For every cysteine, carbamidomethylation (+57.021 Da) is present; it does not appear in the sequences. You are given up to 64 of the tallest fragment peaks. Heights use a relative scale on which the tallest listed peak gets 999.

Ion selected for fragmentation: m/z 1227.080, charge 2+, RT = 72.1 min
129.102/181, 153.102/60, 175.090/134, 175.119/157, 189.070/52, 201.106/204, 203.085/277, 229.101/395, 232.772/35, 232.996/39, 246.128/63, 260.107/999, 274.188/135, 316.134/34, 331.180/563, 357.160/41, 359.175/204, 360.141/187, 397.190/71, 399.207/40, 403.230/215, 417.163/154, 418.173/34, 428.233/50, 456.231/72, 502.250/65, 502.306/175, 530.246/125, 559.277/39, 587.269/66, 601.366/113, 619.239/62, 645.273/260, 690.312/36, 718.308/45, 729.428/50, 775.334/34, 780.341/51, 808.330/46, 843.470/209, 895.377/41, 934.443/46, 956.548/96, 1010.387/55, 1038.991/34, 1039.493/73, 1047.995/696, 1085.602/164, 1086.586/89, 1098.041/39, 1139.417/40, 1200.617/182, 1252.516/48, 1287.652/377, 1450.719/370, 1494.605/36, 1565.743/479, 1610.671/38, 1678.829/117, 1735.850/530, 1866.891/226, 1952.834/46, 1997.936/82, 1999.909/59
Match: AMGVPMMGLDYSDEINQVVEVR
Probability: 0.99
Alternatives: -
PTMs: none | Formula: C104H169N27O35S3 | Monoisotopic mass: 2452.1437 Da | Protein match: Pregnancy zone protein (Pzp, Q61838) | Taxon: Mus musculus | Order not fixed by the main ion series: A1-M2
Annotated peaks:
175.09 → a2
175.12 → y1
189.07 → int(MG)
201.11 → int(PM-CO)
203.09 → b2
229.10 → int(PM)
260.11 → b3
274.19 → y2
331.18 → a4
359.18 → b4
360.14 → int(PMM)
403.23 → y3
417.16 → int(PMMG)
428.23 → a5
456.23 → b5
530.25 → int(PMMGL)
559.28 → a6
587.27 → b6
601.37 → y5
645.27 → int(PMMGLD)
690.31 → a7
718.31 → b7
729.43 → y6
775.33 → b8
843.47 → y7
956.55 → y8
1038.99 → y18-H2O++
1039.49 → y18-NH3++
1048.00 → y18++
1085.60 → y9
1200.62 → y10
1287.65 → y11
1450.72 → y12
1565.74 → y13
1678.83 → y14
1735.85 → y15
1866.89 → y16
1997.94 → y17

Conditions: This one is from Mus musculus. Whole EDL and soleus muscles or 20-30 mg adipose explants incubated 4 h in carbogenated serum-free EX-CELL 325 PF CHO medium; medium centrifuged 300 x g and supernatant analysed by LC-MS/MS on LTQ Orbitrap Elite or Q Exactive HF. Experimental condition: material: visceral (epididymal) adipose tissue explant secretome; treatment: exercise training; health: obese; medium: EX-CELL 325 PF CHO serum-free medium. Digestion of the proteins employed trypsin.